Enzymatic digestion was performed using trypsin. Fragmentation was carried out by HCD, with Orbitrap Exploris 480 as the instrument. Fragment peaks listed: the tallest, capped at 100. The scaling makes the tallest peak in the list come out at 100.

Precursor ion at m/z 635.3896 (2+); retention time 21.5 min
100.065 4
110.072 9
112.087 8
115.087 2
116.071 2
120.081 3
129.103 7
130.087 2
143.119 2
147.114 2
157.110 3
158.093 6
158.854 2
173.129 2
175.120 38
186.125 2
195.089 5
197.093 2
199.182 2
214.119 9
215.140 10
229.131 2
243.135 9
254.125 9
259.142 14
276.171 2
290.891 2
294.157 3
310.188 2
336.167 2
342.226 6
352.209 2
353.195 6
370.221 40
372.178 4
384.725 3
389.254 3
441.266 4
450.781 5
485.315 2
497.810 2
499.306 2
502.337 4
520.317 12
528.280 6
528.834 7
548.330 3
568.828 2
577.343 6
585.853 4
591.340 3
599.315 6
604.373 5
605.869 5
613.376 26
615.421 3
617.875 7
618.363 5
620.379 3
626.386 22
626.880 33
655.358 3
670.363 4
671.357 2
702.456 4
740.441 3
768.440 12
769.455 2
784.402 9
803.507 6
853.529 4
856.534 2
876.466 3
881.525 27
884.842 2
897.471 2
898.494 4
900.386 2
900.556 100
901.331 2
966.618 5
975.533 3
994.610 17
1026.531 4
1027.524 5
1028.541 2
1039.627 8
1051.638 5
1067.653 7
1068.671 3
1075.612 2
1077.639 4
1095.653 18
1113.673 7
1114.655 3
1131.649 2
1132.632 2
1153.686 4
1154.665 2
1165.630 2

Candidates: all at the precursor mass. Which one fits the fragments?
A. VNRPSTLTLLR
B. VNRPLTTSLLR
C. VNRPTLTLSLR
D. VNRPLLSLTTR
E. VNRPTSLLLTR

Answer: E

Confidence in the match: 0.99
Peak assignments: [(900.556, "y8"), (370.221, "b3"), (175.120, "y1"), (626.880, "prec-NH3++"), (881.525, "b8"), (626.386, "prec-H2O++"), (1095.653, "b10"), (994.610, "b9"), (259.142, "y2-NH3"), (768.440, "b7"), (520.317, "y9-NH3++"), (215.140, "int LT"), (214.119, "b2"), (1039.627, "y9-NH3"), (112.087, "immonium R-NH3"), (528.834, "y9++"), (803.507, "y7"), (353.195, "b3-NH3"), (342.226, "a3"), (158.093, "y1-NH3"), (577.343, "y10-NH3++"), (966.618, "a9"), (450.781, "y8++"), (702.456, "y6"), (585.853, "y10++"), (502.337, "y4"), (1077.639, "b10-H2O"), (1153.686, "y10-NH3"), (441.266, "b8++"), (853.529, "a8"), (389.254, "y3"), (655.358, "b6"), (157.110, "y1-H2O"), (384.725, "b7++"), (548.330, "b10++"), (615.421, "y5"), (740.441, "a7"), (276.171, "y2"), (197.093, "b2-NH3"), (497.810, "b9++"), (186.125, "a2"), (352.209, "b3-H2O"), (485.315, "y4-NH3")]